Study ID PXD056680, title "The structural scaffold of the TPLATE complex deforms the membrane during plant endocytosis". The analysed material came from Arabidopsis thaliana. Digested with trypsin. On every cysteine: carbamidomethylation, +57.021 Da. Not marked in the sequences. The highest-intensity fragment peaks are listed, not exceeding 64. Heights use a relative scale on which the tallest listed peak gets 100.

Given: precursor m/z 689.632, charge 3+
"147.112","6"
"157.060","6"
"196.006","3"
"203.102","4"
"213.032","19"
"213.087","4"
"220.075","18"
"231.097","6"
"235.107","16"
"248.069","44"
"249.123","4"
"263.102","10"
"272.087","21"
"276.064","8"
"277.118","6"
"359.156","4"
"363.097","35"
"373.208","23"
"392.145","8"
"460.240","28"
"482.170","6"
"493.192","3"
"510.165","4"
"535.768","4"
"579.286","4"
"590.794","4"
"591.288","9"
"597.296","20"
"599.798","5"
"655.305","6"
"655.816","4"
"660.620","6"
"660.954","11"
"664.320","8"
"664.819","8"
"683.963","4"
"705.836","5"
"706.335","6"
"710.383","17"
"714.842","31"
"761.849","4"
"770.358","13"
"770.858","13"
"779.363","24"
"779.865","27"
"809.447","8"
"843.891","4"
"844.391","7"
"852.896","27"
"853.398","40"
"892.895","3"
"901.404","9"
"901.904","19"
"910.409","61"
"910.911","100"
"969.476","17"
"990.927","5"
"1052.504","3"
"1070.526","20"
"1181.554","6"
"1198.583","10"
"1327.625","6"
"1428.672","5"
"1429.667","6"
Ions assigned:
y1 +K: 147.112
y3 +PE: 373.208
y4 +S: 460.240
y5 +H: 597.296
y6 +L: 710.383
y7 +V: 809.447
y8 +C: 969.476
y9 +T: 1070.526
y9++: 535.768
y10 +Q: 1198.583
y10++: 599.798
y11 +E: 1327.625
y11++: 664.320
y12 +T: 1428.672
y12++: 714.842
y13++ +E: 779.363
y14++ +F: 852.896
y15++ +D: 910.409
y16+++ +C: 660.620
b2 +SC: 248.069
b3 +D: 363.097
b4 +F: 510.165
y5-H2O: 579.286
y10-NH3: 1181.554
y10-H2O++: 590.794
y10-NH3++: 591.288
y12-H2O++: 705.836
y12-NH3++: 706.335
y13-H2O++: 770.358
y14-H2O++: 843.891
y14-NH3++: 844.391
y15-H2O++: 901.404
y15-NH3++: 901.904
a2: 220.075
a4: 482.170
internal-ET-CO: 203.102
internal-ET-H2O: 213.087
internal-ET: 231.097
internal-DF-CO: 235.107
internal-FE-CO: 249.123
internal-DF: 263.102
internal-CD: 276.064
internal-FE: 277.118
internal-TEQ: 359.156
internal-DFE: 392.145
internal-DFET: 493.192
y16+++ iso1: 660.954
y11++ iso1: 664.819
y13-H2O++ iso1: 770.858
y13++ iso1: 779.865
y14++ iso1: 853.398
y15++ iso1: 910.911
y12 iso1: 1429.667
Sequence: SCDFETEQTCVLHSPEK
ID confidence: 99%
Elemental formula: C85H131N23O33S2 | Calculated monoisotopic mass: 2065.8721 Da | Matched intensity: 91% | Cleavages seen: 15 of 16 | Precursor neutral mass: 2065.874 Da | Order taken from the database: P15-E16